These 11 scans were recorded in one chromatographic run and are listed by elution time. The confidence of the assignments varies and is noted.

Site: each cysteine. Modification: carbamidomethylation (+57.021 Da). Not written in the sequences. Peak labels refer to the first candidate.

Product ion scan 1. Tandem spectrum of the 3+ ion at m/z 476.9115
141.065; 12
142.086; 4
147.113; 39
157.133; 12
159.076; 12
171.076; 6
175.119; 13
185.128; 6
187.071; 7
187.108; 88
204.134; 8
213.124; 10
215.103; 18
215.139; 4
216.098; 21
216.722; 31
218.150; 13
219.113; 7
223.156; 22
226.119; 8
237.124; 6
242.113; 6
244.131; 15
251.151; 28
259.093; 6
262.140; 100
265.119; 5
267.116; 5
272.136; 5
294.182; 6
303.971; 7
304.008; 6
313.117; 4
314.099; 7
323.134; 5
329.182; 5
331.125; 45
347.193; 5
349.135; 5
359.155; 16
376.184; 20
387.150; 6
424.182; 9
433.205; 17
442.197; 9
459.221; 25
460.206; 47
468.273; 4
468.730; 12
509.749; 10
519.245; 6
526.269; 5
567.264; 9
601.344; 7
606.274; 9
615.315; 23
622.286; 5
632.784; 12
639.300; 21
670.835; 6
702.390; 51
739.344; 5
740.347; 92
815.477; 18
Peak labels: -
Assignment: unassigned

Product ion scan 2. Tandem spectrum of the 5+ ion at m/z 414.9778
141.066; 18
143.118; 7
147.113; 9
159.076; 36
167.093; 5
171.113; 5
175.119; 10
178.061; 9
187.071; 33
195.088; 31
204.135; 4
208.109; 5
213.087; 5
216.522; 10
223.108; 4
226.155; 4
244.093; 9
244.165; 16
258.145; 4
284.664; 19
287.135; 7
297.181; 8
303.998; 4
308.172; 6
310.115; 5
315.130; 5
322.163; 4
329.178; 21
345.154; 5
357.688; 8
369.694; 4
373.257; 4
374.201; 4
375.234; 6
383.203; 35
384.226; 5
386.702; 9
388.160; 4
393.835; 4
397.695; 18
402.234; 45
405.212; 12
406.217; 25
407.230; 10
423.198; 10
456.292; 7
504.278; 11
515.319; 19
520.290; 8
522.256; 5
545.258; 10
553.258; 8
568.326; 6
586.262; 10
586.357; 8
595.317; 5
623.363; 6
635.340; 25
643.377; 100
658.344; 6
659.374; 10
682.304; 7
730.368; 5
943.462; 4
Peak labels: -
Assignment: no reliable match
Some peaks fit a peptide that may have been co-isolated: GHLDYPK [z=2] - y1+ 147.113, b2+ 195.088, y2+ 244.165, b3+ 308.172, y3+ 407.230, b4+ 423.198, y4+ 522.256, b5+ 586.262, y5+ 635.340

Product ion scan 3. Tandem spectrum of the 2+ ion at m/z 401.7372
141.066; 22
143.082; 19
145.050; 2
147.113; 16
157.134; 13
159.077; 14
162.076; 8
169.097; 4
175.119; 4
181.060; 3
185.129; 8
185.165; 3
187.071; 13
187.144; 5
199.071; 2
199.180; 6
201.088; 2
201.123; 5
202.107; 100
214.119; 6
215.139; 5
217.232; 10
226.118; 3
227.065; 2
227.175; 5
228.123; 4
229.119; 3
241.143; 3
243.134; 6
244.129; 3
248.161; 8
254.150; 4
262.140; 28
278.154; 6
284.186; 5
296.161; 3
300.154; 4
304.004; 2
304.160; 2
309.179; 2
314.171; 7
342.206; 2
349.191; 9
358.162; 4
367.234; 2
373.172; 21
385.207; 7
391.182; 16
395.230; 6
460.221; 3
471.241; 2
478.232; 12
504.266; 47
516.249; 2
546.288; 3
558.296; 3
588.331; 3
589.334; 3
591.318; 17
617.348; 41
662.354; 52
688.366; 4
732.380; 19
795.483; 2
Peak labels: {"y1+": 147.113, "a2+": 157.134, "b2+": 185.129, "y4-NH3++": 201.123, "y2+": 248.161, "b4+": 385.207}
Assignment: IAAEAVTK, probability 0.35

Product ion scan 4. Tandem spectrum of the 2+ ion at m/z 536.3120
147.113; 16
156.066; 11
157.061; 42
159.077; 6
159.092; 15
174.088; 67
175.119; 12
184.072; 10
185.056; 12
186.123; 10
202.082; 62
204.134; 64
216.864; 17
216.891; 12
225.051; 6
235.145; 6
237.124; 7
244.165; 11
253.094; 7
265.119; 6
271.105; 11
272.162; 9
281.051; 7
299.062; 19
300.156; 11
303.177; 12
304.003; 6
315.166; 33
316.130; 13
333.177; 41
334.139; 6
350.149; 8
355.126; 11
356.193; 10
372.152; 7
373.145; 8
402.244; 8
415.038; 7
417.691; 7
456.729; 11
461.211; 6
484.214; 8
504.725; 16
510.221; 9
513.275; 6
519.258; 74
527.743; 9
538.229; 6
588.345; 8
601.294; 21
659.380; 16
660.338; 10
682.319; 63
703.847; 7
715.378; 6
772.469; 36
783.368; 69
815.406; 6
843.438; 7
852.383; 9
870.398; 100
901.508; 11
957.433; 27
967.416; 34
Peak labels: -
Assignment: no peptide assigned
Some peaks fit a peptide that may have been co-isolated: NSSTYWEGK [z=2] - y1+ 147.113, b2+ 202.082, y2+ 204.134, y3+ 333.177, y4+ 519.258, y5+ 682.319, y6+ 783.368, y7+ 870.398, y8+ 957.433

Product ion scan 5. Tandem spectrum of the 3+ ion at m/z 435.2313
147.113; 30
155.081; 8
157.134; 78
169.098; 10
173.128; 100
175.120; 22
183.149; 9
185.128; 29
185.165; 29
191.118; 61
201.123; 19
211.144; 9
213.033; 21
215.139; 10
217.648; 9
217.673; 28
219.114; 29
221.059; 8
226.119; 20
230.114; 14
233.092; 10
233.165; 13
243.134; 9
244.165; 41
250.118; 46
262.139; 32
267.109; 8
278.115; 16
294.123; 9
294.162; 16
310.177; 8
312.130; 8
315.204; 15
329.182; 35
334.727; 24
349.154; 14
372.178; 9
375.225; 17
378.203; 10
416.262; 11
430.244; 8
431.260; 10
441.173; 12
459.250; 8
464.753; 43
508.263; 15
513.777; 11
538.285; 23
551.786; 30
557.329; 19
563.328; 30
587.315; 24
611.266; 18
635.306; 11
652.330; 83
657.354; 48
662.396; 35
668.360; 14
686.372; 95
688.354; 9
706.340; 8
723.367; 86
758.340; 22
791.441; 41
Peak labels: -
Assignment: no confident match

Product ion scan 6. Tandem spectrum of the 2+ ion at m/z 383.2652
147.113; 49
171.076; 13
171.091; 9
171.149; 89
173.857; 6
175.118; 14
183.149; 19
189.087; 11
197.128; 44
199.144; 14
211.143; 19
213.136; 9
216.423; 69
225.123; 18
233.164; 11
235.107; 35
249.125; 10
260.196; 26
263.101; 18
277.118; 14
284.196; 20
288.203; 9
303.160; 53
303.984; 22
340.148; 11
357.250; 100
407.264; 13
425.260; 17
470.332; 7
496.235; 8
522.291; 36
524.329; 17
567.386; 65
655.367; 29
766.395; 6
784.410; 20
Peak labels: {"y1+": 147.113, "a2+": 171.149, "b2+": 199.144, "y2+": 260.196, "y5++": 284.196, "y3+": 357.250, "int VPLP": 407.264, "y4+": 470.332, "y5+": 567.386}
Assignment: VVPLPLK, probability 0.85
Bonds covered: 5 of 6 | Source protein: Ral transcription factor IIIC subunit 1 (GTF3C1, E1BNY8)
Likely also present: TDFEMVHLR [z=3] - y1+ 175.118, y2+ 288.203, y3+ 425.260, y4+ 524.329, y5+ 655.367, y6+ 784.410

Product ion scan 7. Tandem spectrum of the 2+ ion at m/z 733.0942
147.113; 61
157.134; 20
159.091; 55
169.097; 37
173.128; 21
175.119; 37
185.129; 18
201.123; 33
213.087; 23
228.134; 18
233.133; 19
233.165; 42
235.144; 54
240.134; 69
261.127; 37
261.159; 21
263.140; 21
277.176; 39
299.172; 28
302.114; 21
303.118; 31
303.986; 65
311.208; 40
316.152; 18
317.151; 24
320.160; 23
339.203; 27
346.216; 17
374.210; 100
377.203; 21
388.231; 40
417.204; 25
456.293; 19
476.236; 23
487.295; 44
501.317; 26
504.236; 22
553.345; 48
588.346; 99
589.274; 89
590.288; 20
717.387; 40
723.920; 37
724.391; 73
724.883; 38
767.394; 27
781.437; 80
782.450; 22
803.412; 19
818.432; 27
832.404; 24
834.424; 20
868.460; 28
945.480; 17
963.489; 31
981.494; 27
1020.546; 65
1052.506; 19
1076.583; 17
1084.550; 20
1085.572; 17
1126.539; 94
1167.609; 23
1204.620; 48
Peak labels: -
Assignment: unidentified

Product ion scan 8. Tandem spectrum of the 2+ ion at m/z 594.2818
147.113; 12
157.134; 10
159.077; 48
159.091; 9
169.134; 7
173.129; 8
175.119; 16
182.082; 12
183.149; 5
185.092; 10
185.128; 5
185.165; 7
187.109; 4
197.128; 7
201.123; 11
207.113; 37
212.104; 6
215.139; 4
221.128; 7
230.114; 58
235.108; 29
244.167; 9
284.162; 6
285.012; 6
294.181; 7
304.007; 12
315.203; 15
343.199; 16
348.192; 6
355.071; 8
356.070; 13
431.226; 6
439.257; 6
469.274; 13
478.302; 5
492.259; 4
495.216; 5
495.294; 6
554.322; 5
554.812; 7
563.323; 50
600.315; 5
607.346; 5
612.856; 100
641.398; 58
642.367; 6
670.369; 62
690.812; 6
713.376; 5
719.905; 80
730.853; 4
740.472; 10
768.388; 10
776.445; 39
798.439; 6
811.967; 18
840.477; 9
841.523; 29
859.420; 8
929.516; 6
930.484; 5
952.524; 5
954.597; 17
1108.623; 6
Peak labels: -
Assignment: not identified

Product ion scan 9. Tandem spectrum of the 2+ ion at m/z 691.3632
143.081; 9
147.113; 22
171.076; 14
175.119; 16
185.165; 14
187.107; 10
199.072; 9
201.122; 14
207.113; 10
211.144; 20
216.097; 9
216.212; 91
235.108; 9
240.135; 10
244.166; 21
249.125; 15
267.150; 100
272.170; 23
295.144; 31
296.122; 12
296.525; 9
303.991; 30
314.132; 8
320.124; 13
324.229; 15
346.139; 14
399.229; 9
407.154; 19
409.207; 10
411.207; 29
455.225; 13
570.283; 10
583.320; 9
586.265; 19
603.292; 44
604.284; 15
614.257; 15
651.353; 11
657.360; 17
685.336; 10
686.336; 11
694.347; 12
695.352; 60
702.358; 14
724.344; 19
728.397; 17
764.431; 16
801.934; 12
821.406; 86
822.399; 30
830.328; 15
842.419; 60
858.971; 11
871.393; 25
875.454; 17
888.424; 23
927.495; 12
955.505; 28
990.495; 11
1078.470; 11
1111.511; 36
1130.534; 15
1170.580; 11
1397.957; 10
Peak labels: {"y1+": 175.119, "b2-H2O+": 199.072, "y2+": 272.170, "b3-H2O+": 296.122, "b3+": 314.132, "b4-H2O+": 409.207, "y9++": 583.320, "y5+": 695.352, "y6+": 842.419, "y7+": 955.505}
Assignment: ESPLLFPYYPR, probability 0.95
Bonds covered: 7 of 10 | Source protein: Anaphase-promoting complex subunit 4 (ANAPC4, E1B945)

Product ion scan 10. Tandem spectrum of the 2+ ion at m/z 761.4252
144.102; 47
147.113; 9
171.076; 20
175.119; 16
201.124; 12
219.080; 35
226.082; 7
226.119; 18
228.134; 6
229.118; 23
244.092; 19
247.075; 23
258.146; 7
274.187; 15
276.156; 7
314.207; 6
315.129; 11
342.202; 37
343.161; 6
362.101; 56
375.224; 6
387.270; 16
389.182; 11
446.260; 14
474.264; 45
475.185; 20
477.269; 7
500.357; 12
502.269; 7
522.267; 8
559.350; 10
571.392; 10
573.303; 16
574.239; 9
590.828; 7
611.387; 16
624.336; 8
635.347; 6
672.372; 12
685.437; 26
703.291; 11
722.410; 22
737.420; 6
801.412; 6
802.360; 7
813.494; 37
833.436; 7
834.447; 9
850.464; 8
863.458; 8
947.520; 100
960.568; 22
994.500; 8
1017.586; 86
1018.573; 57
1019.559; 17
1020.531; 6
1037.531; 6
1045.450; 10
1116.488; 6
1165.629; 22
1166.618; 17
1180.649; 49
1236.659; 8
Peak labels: -
Assignment: no reliable match

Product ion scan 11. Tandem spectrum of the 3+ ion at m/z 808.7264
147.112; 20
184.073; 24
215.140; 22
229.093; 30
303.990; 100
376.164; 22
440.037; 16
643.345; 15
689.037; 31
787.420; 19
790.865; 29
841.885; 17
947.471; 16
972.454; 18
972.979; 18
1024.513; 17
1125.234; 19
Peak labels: -
Assignment: no reliable match

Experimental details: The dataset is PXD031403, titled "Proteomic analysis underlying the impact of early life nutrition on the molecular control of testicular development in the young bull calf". Material from Bos taurus was analysed. Sample conditions: material: testes parenchyma. The digest was prepared with trypsin. Instrument: Q Exactive, HCD.